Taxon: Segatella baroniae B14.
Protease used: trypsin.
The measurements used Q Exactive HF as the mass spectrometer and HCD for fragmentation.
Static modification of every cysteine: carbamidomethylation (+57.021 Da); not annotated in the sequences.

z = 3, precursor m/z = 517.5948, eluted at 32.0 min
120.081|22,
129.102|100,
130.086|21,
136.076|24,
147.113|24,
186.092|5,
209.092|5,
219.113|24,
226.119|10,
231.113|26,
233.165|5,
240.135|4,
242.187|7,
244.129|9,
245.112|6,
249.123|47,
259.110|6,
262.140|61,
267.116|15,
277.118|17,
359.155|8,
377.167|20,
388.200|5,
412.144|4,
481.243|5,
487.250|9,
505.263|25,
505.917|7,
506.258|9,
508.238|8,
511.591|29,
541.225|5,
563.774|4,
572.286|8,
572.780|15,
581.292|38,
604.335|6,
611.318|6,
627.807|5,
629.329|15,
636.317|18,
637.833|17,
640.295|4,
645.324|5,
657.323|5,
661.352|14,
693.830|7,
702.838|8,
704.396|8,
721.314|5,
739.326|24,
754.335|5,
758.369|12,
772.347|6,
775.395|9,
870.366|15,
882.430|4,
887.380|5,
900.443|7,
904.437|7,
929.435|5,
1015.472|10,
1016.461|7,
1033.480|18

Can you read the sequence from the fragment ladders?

With m/z 517.5948 and charge 3+, the precursor has a neutral mass of 1549.763 Da.

Here is the y series, read from the C-terminus and starting from water plus a proton (19.018):
y1 147.113: +128.095 = K
y2 262.140: +115.027 = D
y3 377.167: +115.027 = D
y4 505.263: +128.096 = K
y5 604.335: +99.072 = V
y6 661.352: +57.017 = G
y7 775.395: +114.043 = N
y8 904.437: +129.042 = E
y9 1033.480: +129.043 = E
Taking the last y ion from MH+ leaves 517.29 = a gap, left open

What the steps support is [gap 517.29]EENGVKDDK; they leave the rest open.

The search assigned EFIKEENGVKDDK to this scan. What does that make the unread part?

EFIK accounts for the 517.29 gap (calc. 517.290).
The whole peptide comes to 1549.762 Da, against 1549.763 measured.

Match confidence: firm
Interpreted peaks: 120.081: immonium F; 129.102: y1-H2O; 130.086: y1-NH3; 147.113: y1; 242.187: internal-IK; 244.129: y2-H2O; 245.112: y2-NH3; 249.123: a2; 259.110: b2-H2O; 262.140: y2; 277.118: b2; 359.155: y3-H2O; 377.167: y3; 388.200: y7++; 487.250: y4-H2O; 505.263: y4; 508.238: y9-H2O++; 511.591: precursor-H2O+++; 572.286: y10-H2O++; 572.780: y10-NH3++; 581.292: y10++; 604.335: y5; 629.329: b5-H2O; 636.317: b11-H2O++; 637.833: y11++; 645.324: b11++; 661.352: y6; 693.830: b12-H2O++; 702.838: b12++; 758.369: b6-H2O; 775.395: y7; 904.437: y8; 929.435: b8-H2O; 1015.472: y9-H2O; 1016.461: y9-NH3; 1033.480: y9